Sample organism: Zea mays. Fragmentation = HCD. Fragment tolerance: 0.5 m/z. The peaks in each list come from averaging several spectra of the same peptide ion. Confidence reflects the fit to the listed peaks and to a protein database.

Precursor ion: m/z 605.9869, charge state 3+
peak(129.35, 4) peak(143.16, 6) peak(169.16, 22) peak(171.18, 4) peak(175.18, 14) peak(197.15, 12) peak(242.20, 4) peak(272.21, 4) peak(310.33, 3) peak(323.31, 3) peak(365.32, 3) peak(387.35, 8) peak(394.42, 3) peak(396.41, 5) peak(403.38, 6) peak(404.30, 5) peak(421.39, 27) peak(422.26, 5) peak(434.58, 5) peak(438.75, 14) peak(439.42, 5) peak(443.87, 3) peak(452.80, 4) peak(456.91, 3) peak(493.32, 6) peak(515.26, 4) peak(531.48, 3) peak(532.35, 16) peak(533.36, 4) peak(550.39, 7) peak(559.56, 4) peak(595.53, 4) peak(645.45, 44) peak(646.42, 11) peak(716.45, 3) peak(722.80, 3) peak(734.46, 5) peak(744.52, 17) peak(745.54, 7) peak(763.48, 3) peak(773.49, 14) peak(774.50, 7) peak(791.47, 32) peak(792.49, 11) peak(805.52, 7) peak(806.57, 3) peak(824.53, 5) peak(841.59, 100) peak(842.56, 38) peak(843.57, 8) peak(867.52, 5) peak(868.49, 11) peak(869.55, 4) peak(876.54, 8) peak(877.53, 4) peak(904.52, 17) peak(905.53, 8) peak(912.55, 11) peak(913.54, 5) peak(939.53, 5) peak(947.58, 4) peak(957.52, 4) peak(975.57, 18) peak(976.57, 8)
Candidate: AVGHGAGPSGLAPVLQNDR
Conf.: very high
Modifications: none | Elemental formula: C77H126N26O25 | Monoisotopic mass: 1814.9387 Da | Matched intensity: 73% | Cleavages seen: 12 of 18
Annotation:
peak(129.35, 4) [unknown] peak(143.16, 6) [a2] peak(169.16, 22) [unknown] peak(171.18, 4) [b2] peak(175.18, 14) [y1] peak(197.15, 12) [unknown] peak(242.20, 4) [unknown] peak(272.21, 4) [y2-H2O] peak(310.33, 3) [unknown] peak(323.31, 3) [unknown] peak(365.32, 3) [b4] peak(387.35, 8) [unknown] peak(394.42, 3) [unknown] peak(396.41, 5) [b10^2+] peak(403.38, 6) [unknown] peak(404.30, 5) [unknown] peak(421.39, 27) [y7^2+] peak(422.26, 5) [unknown] peak(434.58, 5) [unknown] peak(438.75, 14) [unknown] peak(439.42, 5) [unknown] peak(443.87, 3) [unknown] peak(452.80, 4) [b11^2+] peak(456.91, 3) [unknown] peak(493.32, 6) [b6] peak(515.26, 4) [y4-NH3] peak(531.48, 3) [unknown] peak(532.35, 16) [y4] peak(533.36, 4) [y4 iso1] peak(550.39, 7) [b7] peak(559.56, 4) [unknown] peak(595.53, 4) [unknown] peak(645.45, 44) [y5] peak(646.42, 11) [y5 iso1] peak(716.45, 3) [b9-H2O] peak(722.80, 3) [unknown] peak(734.46, 5) [b9] peak(744.52, 17) [y6] peak(745.54, 7) [y6 iso1] peak(763.48, 3) [unknown] peak(773.49, 14) [b10-H2O] peak(774.50, 7) [b10-H2O iso1] peak(791.47, 32) [b10] peak(792.49, 11) [b10 iso1] peak(805.52, 7) [unknown] peak(806.57, 3) [unknown] peak(824.53, 5) [y7-NH3] peak(841.59, 100) [y7] peak(842.56, 38) [y7 iso1] peak(843.57, 8) [unknown] peak(867.52, 5) [unknown] peak(868.49, 11) [unknown] peak(869.55, 4) [unknown] peak(876.54, 8) [a11] peak(877.53, 4) [unknown] peak(904.52, 17) [b11] peak(905.53, 8) [b11 iso1] peak(912.55, 11) [y8] peak(913.54, 5) [y8 iso1] peak(939.53, 5) [unknown] peak(947.58, 4) [unknown] peak(957.52, 4) [unknown] peak(975.57, 18) [b12] peak(976.57, 8) [b12 iso1]